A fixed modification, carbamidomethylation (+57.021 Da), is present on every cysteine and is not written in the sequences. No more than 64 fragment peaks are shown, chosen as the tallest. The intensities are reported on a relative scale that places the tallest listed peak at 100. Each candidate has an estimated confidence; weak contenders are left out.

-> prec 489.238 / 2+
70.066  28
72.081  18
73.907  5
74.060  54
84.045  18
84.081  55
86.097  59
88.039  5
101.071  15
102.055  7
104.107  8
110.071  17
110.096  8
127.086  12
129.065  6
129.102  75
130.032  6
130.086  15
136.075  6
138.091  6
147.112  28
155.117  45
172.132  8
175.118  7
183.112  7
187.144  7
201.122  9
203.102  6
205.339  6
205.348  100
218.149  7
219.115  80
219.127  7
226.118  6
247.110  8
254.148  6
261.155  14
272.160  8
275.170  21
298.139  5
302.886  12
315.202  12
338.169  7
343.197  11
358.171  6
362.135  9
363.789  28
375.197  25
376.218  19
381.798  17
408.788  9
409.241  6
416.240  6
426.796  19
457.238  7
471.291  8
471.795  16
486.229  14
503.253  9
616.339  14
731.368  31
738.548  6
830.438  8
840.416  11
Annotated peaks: V immonium (72.081), Q-NH3 immonium (84.045), K-NH3 immonium (84.081), L/I immonium (86.097), D immonium (88.039), Q immonium (101.071), y1-H2O+ (129.102), y1-NH3+ (130.086), y1+ (147.112), b2-CH4SO+ (183.112), a2+ (219.115), b2+ (247.110), y2+ (261.155), b3-CH4SO+ (298.139), y3-NH3+ (358.171), b3+ (362.135), y3+ (375.197), precursor-CH4SO++ (457.238), y4-NH3+ (486.229), y4+ (503.253), y5+ (616.339), y6+ (731.368), y7+ (830.438)
Match: M(ox)VDLQNNK (prob. 0.99)
Modifications: oxidation on M1 | Chemical formula: C39H68N12O15S | Calculated monoisotopic mass: 976.4648 Da | Cleavages seen: 7 of 7 | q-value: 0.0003 | From protein: Asporin (Aspn, Q99MQ4) | Location: 99-106 | Observed mass: 976.461 Da | Order not shown by the fragments: none

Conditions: Origin (species): Mus musculus. Cleavage enzyme: trypsin. Fragmentation by HCD; spectra measured on Q Exactive.